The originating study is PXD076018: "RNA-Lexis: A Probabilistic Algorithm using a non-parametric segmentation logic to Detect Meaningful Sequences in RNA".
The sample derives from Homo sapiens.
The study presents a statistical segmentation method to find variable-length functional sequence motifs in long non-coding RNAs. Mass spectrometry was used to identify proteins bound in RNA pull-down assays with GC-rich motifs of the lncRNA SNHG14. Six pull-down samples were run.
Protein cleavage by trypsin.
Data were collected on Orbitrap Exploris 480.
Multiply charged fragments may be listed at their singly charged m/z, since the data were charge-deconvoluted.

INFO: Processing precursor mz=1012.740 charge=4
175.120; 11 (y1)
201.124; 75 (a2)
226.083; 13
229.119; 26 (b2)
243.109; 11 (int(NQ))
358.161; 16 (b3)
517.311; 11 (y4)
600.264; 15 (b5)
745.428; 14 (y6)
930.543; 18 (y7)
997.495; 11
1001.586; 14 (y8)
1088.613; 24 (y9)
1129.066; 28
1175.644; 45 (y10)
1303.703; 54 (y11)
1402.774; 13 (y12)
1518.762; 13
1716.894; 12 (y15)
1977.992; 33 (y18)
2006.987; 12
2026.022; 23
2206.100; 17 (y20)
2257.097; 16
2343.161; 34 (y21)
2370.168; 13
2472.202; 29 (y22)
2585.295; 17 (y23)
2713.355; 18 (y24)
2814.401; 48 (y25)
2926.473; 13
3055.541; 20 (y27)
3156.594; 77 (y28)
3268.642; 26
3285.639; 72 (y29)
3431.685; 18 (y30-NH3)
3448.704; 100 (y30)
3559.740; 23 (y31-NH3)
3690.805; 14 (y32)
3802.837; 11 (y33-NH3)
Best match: DIENQYETQITQIEHEVSSSGQEVQSSAK[+57.0215]EVTQLR [0.90]
Mods: carbamidomethylation on K29; Molecular formula: C168H271N49O67; Calculated mass: 4046.9305 Da; Matched intensity: 84%; Bonds covered: 23 of 34; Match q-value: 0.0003; Precursor neutral mass: 4046.931 Da